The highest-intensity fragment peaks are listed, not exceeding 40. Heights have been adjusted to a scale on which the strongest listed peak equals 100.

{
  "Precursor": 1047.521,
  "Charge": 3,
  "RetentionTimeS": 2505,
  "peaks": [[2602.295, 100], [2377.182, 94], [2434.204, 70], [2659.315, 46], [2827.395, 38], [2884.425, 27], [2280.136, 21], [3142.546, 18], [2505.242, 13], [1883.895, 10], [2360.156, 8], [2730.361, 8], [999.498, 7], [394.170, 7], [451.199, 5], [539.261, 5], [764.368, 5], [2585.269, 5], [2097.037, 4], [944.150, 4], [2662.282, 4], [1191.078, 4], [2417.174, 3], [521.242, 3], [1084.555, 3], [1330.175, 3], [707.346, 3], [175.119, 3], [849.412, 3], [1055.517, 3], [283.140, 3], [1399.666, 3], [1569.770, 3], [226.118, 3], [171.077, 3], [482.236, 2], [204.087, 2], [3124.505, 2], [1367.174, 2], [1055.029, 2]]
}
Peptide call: GAQGPAGPAGPP[+15.9949]GLIGEQGISGPRGSGGAAGAP[+15.9949]GER
Certainty: 35%
Peak identities:
m/z 171.077: int. P[+15.9949]G
m/z 175.119: y1
m/z 226.118: int. GPA
m/z 283.140: int. QGP
m/z 394.170: b5-NH3
m/z 482.236: b6
m/z 521.242: b7-H2O
m/z 539.261: b7
m/z 707.346: b9
m/z 764.368: b10
m/z 849.412: y19++
m/z 1399.666: y16
m/z 1569.770: y18
m/z 1883.895: y21
m/z 2280.136: y25
m/z 2360.156: y26-NH3
m/z 2377.182: y26
m/z 2417.174: y27-NH3
m/z 2434.204: y27
m/z 2505.242: y28
m/z 2585.269: y29-NH3
m/z 2602.295: y29
m/z 2659.315: y30
m/z 2730.361: y31
m/z 2827.395: y32
m/z 2884.425: y33

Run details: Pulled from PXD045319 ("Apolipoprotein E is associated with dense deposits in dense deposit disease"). Sample source (organism): Homo sapiens. Recorded for this sample: material: laser-microdissected glomeruli (FFPE kidney biopsy); clinical group: C3 glomerulonephritis. Digestion was done with trypsin.